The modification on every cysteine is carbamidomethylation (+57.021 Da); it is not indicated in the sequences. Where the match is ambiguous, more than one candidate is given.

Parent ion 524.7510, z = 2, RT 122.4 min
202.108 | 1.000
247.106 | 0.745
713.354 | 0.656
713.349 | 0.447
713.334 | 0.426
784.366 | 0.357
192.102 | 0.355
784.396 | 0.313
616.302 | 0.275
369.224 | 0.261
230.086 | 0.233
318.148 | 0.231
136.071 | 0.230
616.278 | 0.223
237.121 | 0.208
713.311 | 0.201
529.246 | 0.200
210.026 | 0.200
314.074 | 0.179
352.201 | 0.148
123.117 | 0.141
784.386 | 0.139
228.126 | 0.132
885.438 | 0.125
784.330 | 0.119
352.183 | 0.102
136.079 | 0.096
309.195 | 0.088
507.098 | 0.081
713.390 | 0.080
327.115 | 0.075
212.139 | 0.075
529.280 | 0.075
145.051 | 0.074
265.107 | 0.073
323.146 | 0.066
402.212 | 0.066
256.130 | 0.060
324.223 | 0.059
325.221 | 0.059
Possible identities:
1) YTAPSCPPR [very strong]
Mods: only the fixed ones
Monoisotopic mass: 1047.4808 Da
Precursor mass error: +6.4 ppm
Share of listed intensity explained: 33%
Bond coverage: 6 of 8
Identified fragments:
y3	369.224
y4	529.246
y5	616.278
y6	713.334
y7	784.386
y8	885.438
y3-NH3	352.201
b2-H2O	247.106
b3-H2O	318.148
a1	136.079
a2	237.121
APS internal	256.130

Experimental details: Species of origin: Xenopus laevis. Proteins were subjected to digestion with trypsin.